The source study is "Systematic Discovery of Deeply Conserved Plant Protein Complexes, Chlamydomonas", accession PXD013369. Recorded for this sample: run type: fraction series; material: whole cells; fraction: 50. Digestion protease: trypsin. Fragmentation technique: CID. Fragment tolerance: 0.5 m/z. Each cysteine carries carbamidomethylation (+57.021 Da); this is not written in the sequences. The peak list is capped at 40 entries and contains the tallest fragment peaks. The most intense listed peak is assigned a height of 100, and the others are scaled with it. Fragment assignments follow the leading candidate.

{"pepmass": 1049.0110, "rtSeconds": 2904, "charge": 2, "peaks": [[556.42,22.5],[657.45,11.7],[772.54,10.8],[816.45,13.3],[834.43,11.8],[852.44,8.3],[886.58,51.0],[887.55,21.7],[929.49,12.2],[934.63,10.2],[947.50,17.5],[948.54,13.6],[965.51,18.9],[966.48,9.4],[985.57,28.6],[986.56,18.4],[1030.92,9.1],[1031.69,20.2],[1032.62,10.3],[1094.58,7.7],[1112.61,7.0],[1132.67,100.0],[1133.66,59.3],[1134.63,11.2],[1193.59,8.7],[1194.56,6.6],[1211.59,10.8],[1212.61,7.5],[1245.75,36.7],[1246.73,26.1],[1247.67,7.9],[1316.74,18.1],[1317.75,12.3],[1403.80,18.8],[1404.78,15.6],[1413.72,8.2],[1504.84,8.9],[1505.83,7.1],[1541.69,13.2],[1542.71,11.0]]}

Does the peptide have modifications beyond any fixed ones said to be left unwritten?
No reportable modification.

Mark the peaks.
y5 (556.42); y6 +T (657.45); y7 +D (772.54); y8 +N (886.58); y9 +V (985.57); y10 +F (1132.67); y11 +I (1245.75); y12 +A (1316.74); y13 +S (1403.80); y14 +T (1504.84); b9 (852.44); b10 +I (965.51); b11 +F (1112.61); b12 +V (1211.59); b15 +NDT (1541.69); b9-H2O (834.43); b10-H2O (947.50); b11-H2O (1094.58); b12-H2O (1193.59); y8 13C (887.55); b10-H2O 13C (948.54); b10 13C (966.48); y9 13C (986.56); y10 13C (1133.66); b12 13C (1212.61); y11 13C (1246.73); y12 13C (1317.75); y13 13C (1404.78); y14 13C (1505.83); b15 13C (1542.71)

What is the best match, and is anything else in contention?
MSASDTTSAIFVNDTPAQIK 99%